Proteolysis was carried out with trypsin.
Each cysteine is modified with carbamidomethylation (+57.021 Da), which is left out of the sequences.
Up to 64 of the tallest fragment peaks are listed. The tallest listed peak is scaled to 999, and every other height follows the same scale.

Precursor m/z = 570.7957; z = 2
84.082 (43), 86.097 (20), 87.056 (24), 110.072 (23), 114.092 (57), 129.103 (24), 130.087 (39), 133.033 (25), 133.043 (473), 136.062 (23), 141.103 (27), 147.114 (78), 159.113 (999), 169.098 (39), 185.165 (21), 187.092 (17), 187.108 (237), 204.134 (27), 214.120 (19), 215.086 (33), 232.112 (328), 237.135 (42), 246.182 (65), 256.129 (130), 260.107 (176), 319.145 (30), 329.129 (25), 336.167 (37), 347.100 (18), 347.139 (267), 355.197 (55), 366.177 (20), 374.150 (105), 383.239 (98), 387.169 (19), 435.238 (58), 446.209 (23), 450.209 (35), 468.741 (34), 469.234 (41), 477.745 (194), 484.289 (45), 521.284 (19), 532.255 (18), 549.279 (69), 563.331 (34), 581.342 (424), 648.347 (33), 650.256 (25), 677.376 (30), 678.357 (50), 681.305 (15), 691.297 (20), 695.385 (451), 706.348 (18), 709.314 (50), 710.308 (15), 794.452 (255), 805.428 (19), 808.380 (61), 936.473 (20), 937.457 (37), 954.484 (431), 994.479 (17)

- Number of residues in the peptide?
  10 residues long.

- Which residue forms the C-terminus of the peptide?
  Lysine, i.e. K.

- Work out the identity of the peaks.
  84.082 imm K-NH3, 87.056 imm N, 110.072 imm H, 129.103 y(1)-H2O, 130.087 y(1)-NH3, 133.043 imm C(cam), 147.114 y(1), 159.113 a(2), 169.098 b(2)-H2O, 187.108 b(2), 214.120 VN internal, 232.112 VC-CO internal, 237.135 HV internal, 246.182 y(2), 260.107 VC internal, 319.145 a(3), 329.129 b(3)-H2O, 336.167 PTH internal, 347.139 b(3), 374.150 CVN internal, 383.239 y(3), 435.238 PTHV internal, 446.209 b(4), 450.209 NPTH internal, 468.741 y(8)-H2O++, 469.234 y(8)-NH3++, 477.745 y(8)++, 484.289 y(4), 563.331 y(5)-H2O, 581.342 y(5), 677.376 y(6)-H2O, 678.357 y(6)-NH3, 695.385 y(6), 794.452 y(7), 936.473 y(8)-H2O, 937.457 y(8)-NH3, 954.484 y(8), 994.479 b(9)

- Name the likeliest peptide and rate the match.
  SVCVNPTHVK
Match probability: 0.99

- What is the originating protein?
  Deoxyribose-phosphate aldolase 1 (deoC1, P61108), residues 35 to 44 (shared; other genes: 1).

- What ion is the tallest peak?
  m/z 159.113 is a(2): the first 2 residues (SV), charge 1+, minus CO.

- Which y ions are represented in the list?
  y1, y2, y3, y4, y5, y6, y7 and y8.